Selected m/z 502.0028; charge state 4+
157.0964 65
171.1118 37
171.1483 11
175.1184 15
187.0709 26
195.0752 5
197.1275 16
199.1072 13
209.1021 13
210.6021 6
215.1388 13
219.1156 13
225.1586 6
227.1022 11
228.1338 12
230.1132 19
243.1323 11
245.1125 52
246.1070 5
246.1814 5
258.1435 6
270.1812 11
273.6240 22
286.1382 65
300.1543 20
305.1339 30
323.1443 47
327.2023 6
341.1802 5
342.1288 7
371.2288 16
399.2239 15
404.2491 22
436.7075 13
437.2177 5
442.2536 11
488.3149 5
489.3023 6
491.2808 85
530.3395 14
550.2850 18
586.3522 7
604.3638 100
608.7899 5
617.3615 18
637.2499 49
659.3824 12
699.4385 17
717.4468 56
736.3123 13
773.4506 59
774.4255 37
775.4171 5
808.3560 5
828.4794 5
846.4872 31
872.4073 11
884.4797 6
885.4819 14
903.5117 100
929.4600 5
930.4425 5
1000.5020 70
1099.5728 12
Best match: HANPC[Carbamidomethyl]GVAVVPEDEGGIRK - 99%
PTMs: carbamidomethylation on C5 | Formula: C84H137N27O28S | Monoisotopic mass: 2003.9847 Da | Mass error: -1.3 ppm | Explained intensity: 22% | Cleavages seen: 9 of 18 | Protein: Bifunctional purine biosynthesis protein PurH (purH, Q9HUV9) | Position in protein: 289-307 | Taxon: Pseudomonas aeruginosa | Precursor neutral mass: 2003.982 Da
Peak annotations: 209.1021 [b2] | 210.6021 [b4^2] | 228.1338 [int(GVA)] | 270.1812 [int(VAV)] | 305.1339 [b3-H2O] | 323.1443 [b3] | 327.2023 [int(GVAV)] | 342.1288 [int(PED)] | 530.3395 [y5] | 550.2850 [y10^2] | 637.2499 [b6] | 659.3824 [y6] | 736.3123 [b7] | 1000.5020 [y9] | 1099.5728 [y10]
Probably mixed in: VGEIISGTVK/2 at m/z 501.79, with 157.0964 [b2] | 246.1814 [y2] | 286.1382 [b3] | 399.2239 [b4] | 404.2491 [y4] | 491.2808 [y5] | 604.3638 [y6] | 717.4468 [y7] | 846.4872 [y8] | 903.5117 [y9]

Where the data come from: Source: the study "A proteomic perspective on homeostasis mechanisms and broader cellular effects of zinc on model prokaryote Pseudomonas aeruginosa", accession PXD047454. The sample derives from Pseudomonas aeruginosa PAO1. The sample: material: cells; medium: M9 minimal medium; time: 16 h (mid-log phase). Digestion of the proteins employed trypsin. Measurements were performed with Q Exactive as the instrument.